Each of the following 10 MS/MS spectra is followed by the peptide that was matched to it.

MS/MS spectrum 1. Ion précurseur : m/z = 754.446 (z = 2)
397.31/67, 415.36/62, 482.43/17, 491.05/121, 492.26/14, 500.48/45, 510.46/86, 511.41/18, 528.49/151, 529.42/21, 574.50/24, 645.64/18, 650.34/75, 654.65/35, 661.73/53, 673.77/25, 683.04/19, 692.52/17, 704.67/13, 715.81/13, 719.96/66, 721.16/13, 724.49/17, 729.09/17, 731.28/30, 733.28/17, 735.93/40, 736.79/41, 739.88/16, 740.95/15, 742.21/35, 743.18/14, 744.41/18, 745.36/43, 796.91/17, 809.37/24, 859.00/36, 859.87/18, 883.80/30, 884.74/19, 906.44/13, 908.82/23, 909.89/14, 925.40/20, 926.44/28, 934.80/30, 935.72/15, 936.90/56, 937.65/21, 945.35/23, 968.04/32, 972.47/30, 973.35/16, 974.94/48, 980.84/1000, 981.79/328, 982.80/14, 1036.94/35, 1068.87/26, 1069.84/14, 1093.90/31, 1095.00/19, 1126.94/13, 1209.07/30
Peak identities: y5 at 574.50, y6 at 673.77, y8 at 883.80, y9 at 980.84, y9²⁺ at 491.05, y10 at 1093.90, y11 at 1209.07, y12²⁺ at 661.73, b4 at 415.36, b5 at 528.49, b9 at 934.80, b4-H2O at 397.31, b5-H2O at 510.46, a5 at 500.48, b5-H2O+i at 511.41, b5+i at 529.42, y8+i at 884.74, b9+i at 935.72, y9+i at 981.79, y10+i at 1095.00
Ranked matches:
- SVLDIPPLVAQVTR (almost certain, 99%)
PTMs: none | Formula: C68H118N18O20 | Calculated mass: 1506.8770 Da | Explained intensity: 66% | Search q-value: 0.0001 | Order taken from the database: S1-V2, P7-L8, A10-R14

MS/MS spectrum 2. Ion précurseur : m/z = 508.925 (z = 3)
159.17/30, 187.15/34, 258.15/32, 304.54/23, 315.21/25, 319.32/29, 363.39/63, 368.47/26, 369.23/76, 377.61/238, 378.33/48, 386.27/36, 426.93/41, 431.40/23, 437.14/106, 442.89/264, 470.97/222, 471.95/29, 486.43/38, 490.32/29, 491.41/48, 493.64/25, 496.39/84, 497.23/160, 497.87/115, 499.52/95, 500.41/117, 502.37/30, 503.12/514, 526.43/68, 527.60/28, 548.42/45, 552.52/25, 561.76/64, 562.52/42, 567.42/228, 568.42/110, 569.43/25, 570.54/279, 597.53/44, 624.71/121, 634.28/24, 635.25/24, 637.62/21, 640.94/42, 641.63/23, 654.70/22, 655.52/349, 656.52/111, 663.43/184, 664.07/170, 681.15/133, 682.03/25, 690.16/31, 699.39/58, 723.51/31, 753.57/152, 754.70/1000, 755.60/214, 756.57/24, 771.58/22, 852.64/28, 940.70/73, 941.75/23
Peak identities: y4 at 526.43, y5 at 655.52, y6 at 754.70, y7 at 940.70, y7²⁺ at 470.97, y9²⁺ at 570.54, y10²⁺ at 663.43, y10³⁺ at 442.89, b6 at 771.58, b8²⁺ at 500.41, b4-H2O at 496.39, b5-H2O at 567.42, b6-H2O at 753.57, b10-H2O²⁺ at 624.71, b11-H2O²⁺ at 681.15, b6-H2O²⁺ or y6²⁺ at 377.61, b4-NH3 or y8-H2O²⁺ at 497.23, parent-H2O³⁺ at 503.12, immonium W at 159.17, y4+i at 527.60, y5+i at 656.52, y6+i at 755.60, y7+i at 941.75
Ranked matches:
- QAWQAWVEEHIK (almost certain, 99%)
PTMs: none | Formula: C71H101N19O19 | Calculated mass: 1523.7521 Da | Explained intensity: 71% | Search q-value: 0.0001 | Order taken from the database: Q1-A2, Q4-A5, E9-K12

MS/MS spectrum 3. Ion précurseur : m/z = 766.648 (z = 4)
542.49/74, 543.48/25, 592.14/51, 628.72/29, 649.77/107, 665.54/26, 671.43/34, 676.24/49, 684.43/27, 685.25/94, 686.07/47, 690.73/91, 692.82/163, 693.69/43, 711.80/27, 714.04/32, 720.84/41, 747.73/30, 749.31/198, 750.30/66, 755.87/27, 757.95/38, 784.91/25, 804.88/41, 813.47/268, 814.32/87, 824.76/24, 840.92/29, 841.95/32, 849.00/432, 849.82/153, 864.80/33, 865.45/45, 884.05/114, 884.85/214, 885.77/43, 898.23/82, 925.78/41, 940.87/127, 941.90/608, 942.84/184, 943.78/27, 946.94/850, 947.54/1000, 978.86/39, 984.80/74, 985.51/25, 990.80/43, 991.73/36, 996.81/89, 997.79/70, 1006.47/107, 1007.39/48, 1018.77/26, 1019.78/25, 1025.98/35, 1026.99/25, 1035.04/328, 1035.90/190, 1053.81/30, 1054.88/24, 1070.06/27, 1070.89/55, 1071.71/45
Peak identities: y16²⁺ at 884.05, y17²⁺ at 941.90, y18²⁺ at 1006.47, b12²⁺ at 649.77, b13²⁺ at 685.25, b18-H2O²⁺ or y26³⁺ at 946.94
Ranked matches:
- LIFVHVDTAGEDAAQITEYFGITAEKPK (almost certain, 99%)
PTMs: none | Formula: C140H215N33O44 | Calculated mass: 3062.5601 Da | Explained intensity: 26% | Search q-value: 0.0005 | Order taken from the database: L1-G10, A14-K28

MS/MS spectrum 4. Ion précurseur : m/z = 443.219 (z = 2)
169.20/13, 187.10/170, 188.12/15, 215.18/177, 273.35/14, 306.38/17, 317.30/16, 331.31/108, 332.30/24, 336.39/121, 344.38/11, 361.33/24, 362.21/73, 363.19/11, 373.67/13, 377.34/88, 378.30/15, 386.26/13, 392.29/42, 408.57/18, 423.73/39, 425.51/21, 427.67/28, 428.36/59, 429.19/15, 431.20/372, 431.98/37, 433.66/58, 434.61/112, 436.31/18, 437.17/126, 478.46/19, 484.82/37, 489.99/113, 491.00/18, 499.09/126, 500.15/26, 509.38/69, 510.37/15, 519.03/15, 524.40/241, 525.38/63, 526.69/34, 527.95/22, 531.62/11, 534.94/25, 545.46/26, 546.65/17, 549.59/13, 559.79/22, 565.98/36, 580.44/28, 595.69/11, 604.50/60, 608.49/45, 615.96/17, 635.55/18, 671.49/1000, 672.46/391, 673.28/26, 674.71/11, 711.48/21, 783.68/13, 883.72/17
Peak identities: y3 at 377.34, y4 at 524.40, y5 at 671.49, y5²⁺ at 336.39, b2 at 215.18, b3 at 362.21, b4 at 509.38, b5 at 580.44, b6 at 711.48, a2 at 187.10, parent-H2O²⁺ at 434.61, b3+i at 363.19, y3+i at 378.30, b4+i at 510.37, y4+i at 525.38, y5+i at 672.46
Ranked matches:
- DVFFAMR (almost certain, 98%)
PTMs: none | Formula: C41H60N10O10S | Calculated mass: 884.4215 Da | Explained intensity: 58% | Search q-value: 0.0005 | Order taken from the database: D1-V2

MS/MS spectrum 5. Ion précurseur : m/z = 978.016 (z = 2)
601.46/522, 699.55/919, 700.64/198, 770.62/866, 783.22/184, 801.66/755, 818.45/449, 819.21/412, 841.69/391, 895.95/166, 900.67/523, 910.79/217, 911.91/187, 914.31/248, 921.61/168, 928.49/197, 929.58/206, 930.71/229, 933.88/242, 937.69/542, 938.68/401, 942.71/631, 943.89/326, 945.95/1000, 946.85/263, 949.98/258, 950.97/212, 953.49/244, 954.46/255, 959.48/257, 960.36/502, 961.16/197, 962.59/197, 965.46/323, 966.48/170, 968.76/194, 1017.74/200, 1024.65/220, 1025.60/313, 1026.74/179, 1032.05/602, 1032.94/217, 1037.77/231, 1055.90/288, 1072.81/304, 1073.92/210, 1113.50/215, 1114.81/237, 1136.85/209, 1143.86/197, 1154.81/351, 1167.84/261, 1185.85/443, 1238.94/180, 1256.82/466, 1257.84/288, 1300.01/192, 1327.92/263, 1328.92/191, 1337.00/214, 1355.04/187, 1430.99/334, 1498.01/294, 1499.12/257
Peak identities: y6 at 601.46, y8 at 801.66, y9 at 900.67, y11 at 1072.81, y12 at 1143.86, y15 at 1430.99, b12 at 1154.81, b14 at 1355.04, b11-H2O at 1037.77, b12-H2O at 1136.85, b14-H2O at 1337.00, y11+i at 1073.92
Ranked matches:
- SPNLIADTATAVSLGPNASR (highly likely, 90%)
PTMs: none | Formula: C82H139N25O30 | Calculated mass: 1954.0120 Da | Explained intensity: 20% | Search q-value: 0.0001 | Taxon: Selaginella moellendorffii | Order taken from the database: S1-I5, A6-T8, T10-A11, S13-L14, G15-R20

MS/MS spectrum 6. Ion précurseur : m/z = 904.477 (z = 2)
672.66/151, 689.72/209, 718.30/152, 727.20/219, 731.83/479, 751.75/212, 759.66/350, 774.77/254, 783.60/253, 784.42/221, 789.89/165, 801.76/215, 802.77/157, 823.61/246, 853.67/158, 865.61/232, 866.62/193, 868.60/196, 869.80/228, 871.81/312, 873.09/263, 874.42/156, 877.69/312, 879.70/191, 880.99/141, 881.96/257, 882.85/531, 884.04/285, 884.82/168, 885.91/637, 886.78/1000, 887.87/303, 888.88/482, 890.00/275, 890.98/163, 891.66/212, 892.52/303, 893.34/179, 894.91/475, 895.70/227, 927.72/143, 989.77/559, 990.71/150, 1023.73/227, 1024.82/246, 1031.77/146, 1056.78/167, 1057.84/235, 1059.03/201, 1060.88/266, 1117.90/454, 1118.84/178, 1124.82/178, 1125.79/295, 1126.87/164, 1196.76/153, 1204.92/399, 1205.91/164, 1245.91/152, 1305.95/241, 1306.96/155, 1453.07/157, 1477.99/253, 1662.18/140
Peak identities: y6 at 672.66, y7 at 759.66, y8 at 888.88, y9 at 989.77, y10 at 1060.88, y11 at 1117.90, y12 at 1204.92, y13 at 1305.95, y14 at 1453.07, y14²⁺ at 727.20, b14 at 1477.99, b8-H2O at 801.76, b10-H2O at 1031.77, b16 or y16-NH3 at 1662.18, y8+i at 890.00, y9+i at 990.71, y12+i at 1205.91, y13+i at 1306.96
Ranked matches:
- EIIFTSGATESNNIALK (almost certain, 99%)
PTMs: none | Formula: C79H130N20O28 | Calculated mass: 1806.9363 Da | Explained intensity: 29% | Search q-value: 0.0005 | Order taken from the database: E1-I3, N12-I14, A15-K17

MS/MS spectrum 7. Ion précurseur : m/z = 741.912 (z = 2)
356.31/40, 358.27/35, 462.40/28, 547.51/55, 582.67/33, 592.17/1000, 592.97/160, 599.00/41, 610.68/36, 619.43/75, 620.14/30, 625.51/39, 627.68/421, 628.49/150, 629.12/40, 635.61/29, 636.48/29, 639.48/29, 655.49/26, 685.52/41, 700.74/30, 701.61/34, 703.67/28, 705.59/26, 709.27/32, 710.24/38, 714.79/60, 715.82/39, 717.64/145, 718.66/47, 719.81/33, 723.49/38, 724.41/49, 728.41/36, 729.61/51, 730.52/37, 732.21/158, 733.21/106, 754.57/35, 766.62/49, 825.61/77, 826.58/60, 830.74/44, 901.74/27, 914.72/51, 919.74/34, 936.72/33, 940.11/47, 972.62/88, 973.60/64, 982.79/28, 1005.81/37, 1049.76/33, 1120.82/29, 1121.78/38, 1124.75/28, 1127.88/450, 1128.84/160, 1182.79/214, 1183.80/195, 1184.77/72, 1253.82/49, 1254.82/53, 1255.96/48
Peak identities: y5 at 547.51, y7 at 717.64, y8 at 830.74, y9 at 901.74, y11 at 1127.88, b3 at 356.31, b7 at 766.62, b9 at 936.72, b6-H2O at 635.61, b6-NH3 at 636.48, b9-NH3 at 919.74, b10-H2O at 1005.81, a6 at 625.51, y7+i at 718.66, y11+i at 1128.84
Ranked matches:
- INQPEALGISAELK (almost certain, 99%)
PTMs: none | Formula: C65H111N17O22 | Calculated mass: 1481.8090 Da | Explained intensity: 23% | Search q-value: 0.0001 | Taxon: Selaginella moellendorffii | Order taken from the database: I1-Q3, P4-E5, G8-I9, S10-K14

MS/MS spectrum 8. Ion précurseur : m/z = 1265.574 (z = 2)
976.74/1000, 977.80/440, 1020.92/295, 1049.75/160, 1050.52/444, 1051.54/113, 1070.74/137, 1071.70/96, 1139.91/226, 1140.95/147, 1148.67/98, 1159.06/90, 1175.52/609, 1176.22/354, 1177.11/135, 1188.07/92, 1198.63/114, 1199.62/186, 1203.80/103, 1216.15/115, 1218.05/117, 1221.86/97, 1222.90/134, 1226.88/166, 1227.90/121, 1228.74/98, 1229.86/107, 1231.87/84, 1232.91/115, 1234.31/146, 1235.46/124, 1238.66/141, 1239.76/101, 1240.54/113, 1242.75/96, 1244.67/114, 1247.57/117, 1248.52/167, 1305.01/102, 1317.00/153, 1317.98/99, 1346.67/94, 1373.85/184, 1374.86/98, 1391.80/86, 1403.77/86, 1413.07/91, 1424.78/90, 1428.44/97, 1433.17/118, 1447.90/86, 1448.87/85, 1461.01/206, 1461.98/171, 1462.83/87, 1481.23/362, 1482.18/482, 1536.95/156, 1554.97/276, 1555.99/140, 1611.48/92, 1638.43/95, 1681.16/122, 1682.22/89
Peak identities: y8 at 976.74, y9 at 1139.91, y10 at 1226.88, y12 at 1461.01, y14 at 1681.16, y17²⁺ at 1020.92, b9 at 1070.74, b12 at 1391.80, b13 at 1554.97, b13-H2O at 1536.95, y11 or b12-H2O at 1373.85, y8+i at 977.80, b9+i at 1071.70, y9+i at 1140.95, y10+i at 1227.90, y12+i at 1461.98, b13+i at 1555.99, y14+i at 1682.22
Ranked matches:
- VFEDPFDGYSFSYPGSWFQVR (highly likely, 90%)
PTMs: none | Formula: C122H156N26O34 | Calculated mass: 2529.1277 Da | Explained intensity: 37% | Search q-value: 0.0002 | Taxon: Selaginella moellendorffii | Order taken from the database: V1-D4, P5-D7, G8-Y9, S10-F11, P14-R21

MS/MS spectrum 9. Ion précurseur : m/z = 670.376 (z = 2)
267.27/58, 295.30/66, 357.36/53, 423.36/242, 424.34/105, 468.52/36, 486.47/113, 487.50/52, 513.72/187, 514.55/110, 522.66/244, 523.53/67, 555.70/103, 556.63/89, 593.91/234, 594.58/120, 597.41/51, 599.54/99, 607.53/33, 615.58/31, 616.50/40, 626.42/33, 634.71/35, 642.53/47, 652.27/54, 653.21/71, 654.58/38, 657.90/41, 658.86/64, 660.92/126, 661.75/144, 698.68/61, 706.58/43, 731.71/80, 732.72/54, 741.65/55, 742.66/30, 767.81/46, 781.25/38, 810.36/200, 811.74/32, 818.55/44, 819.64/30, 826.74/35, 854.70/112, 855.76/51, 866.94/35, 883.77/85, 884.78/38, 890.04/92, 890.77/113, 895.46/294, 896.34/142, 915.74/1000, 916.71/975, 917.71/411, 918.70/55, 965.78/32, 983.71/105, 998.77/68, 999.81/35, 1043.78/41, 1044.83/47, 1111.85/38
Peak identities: y3 at 357.36, y4 at 486.47, y5 at 599.54, y6 at 698.68, y7 at 826.74, y8 at 883.77, y9 at 998.77, y10 at 1111.85, b6 at 642.53, b7 at 741.65, b8 at 854.70, b9 at 983.71, y4-H2O at 468.52, b9-H2O at 965.78, parent-H2O²⁺ at 661.75, b7+i at 742.66, b8+i at 855.76, y8+i at 884.78, y9+i at 999.81
Ranked matches:
- LDLDGQVIEPLK (highly likely, 90%)
PTMs: none | Formula: C60H102N14O20 | Calculated mass: 1338.7395 Da | Explained intensity: 17% | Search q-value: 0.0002 | Taxon: Selaginella moellendorffii | Order taken from the database: L1-D2, P10-K12

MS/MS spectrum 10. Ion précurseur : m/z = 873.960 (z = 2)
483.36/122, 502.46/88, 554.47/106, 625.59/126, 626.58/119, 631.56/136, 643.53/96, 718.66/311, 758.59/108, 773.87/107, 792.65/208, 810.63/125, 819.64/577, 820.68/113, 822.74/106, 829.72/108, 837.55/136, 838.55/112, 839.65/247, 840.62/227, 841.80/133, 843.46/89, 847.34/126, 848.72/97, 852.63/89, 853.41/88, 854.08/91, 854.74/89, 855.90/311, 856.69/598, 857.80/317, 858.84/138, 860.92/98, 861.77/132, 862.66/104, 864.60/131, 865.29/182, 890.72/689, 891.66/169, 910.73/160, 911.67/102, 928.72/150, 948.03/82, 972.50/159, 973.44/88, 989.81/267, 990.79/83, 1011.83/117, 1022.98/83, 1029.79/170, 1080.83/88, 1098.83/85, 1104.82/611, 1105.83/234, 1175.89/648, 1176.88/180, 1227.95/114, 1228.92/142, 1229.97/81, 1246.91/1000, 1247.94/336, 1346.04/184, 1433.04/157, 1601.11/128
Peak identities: y4 at 502.46, y5 at 631.56, y6 at 718.66, y7 at 819.64, y8 at 890.72, y9 at 989.81, y10 at 1104.82, y11 at 1175.89, y12 at 1246.91, y13 at 1346.04, y14 at 1433.04, y15²⁺ at 773.87, b7 at 643.53, b8 at 758.59, b10 at 928.72, b11 at 1029.79, b16 at 1601.11, y12-H2O at 1228.92, b6-H2O at 554.47, b7-H2O at 625.59, b9-H2O at 839.65, b10-H2O at 910.73, b11-H2O at 1011.83, b12-H2O at 1098.83, a9 at 829.72, parent-H2O²⁺ at 865.29, y7+i at 820.68, y8+i at 891.66, y9+i at 990.79, y10+i at 1105.83, y11+i at 1176.88, y12-H2O+i at 1229.97, y12+i at 1247.94
Ranked matches:
- SNLSVAADVATSEELLK (almost certain, 99%)
PTMs: none | Formula: C74H127N19O29 | Calculated mass: 1745.9047 Da | Explained intensity: 64% | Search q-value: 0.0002 | Taxon: Selaginella moellendorffii | Order taken from the database: S1-N2, E14-L16

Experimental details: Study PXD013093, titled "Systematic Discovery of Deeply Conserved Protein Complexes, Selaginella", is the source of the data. Taxonomy: Selaginella moellendorffii. Enzyme: trypsin. The mass spectrometer used for acquisition was Orbitrap Fusion Lumos. Low-resolution MS/MS; allow 0.5 m/z on fragment masses.